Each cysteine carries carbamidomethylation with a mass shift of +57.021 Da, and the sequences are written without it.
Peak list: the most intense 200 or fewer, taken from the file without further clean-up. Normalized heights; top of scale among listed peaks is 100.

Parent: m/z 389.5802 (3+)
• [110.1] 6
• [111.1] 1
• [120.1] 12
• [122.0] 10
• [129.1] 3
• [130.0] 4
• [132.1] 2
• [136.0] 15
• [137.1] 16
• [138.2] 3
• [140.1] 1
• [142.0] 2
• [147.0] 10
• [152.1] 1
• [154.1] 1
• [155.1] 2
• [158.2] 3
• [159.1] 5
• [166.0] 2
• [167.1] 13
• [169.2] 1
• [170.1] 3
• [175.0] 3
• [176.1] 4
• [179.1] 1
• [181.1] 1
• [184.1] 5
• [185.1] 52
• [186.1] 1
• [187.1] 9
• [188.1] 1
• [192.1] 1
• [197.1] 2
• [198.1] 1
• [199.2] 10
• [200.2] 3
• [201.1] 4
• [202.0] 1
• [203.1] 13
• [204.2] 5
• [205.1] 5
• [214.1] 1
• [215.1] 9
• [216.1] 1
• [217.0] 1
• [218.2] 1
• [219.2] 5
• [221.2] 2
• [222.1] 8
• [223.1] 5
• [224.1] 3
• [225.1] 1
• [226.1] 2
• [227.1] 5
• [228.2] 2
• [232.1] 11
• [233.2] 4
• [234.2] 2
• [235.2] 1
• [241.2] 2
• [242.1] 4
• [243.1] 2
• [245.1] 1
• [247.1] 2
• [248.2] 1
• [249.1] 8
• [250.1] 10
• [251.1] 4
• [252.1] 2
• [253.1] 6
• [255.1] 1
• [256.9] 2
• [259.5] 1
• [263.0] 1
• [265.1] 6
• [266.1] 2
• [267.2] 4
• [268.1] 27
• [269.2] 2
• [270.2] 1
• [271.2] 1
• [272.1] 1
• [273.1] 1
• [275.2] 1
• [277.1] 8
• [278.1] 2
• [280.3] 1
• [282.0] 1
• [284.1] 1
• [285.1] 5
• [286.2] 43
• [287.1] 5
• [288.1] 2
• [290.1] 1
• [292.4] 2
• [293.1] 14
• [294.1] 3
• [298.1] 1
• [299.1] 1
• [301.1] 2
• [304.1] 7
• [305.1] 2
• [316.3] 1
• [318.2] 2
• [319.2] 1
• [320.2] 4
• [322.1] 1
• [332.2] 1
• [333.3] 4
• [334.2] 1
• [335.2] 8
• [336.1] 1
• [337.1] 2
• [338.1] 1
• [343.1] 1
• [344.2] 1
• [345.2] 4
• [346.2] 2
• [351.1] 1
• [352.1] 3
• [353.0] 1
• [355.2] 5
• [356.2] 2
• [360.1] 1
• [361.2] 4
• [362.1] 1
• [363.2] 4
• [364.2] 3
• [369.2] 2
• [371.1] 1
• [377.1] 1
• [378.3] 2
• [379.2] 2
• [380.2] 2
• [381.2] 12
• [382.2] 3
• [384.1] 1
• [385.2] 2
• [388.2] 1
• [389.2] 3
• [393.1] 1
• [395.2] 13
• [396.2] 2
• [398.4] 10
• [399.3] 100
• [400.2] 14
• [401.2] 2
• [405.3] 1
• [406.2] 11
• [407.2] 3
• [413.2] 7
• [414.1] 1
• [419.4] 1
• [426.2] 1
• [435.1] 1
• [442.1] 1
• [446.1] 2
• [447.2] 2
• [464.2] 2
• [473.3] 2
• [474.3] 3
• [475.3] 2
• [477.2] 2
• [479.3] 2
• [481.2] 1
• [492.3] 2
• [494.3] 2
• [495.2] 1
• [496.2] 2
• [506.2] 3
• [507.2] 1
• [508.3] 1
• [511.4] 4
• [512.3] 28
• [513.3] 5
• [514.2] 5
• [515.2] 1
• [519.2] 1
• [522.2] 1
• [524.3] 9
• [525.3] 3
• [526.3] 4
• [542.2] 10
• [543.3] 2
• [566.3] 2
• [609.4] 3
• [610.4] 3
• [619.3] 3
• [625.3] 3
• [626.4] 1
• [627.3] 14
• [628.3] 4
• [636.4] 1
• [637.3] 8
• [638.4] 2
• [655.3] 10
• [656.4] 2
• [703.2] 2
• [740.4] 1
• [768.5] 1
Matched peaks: 136.0 (imm Y) | 167.1 (y1-18) | 185.1 (y1) | 232.1 (b2-18) | 250.1 (b2) | 268.1 (y2-18) | 286.2 (y2) | 395.2 (b3-18) | 396.2 (b3-18 isotope) | 399.3 (y3) | 400.2 (y3 isotope) | 413.2 (b3) | 414.1 (b3 isotope) | 512.3 (y4) | 513.3 (y4 isotope) | 524.3 (b4-18) | 542.2 (b4) | 543.3 (b4 isotope) | 655.3 (b5) | 656.4 (b5 isotope)
Rank 1: K[Label:13C(6)15N(2)]LYELIITR[Label:13C(6)15N(4)]
Chance of being right: 0.99
Modifications: a heavy SILAC label on K1 and a heavy SILAC label on R9; Precursor mass error: -0.2 ppm; Cleavages seen: 7 of 8; Organism: Homo sapiens; Residues whose order the peaks leave open: K1-L2

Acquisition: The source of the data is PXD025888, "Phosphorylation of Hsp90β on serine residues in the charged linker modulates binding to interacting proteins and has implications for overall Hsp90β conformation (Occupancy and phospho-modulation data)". The sample comes from Homo sapiens. Note that the instrument was Orbitrap Fusion. Fragment tolerance: 0.5 m/z.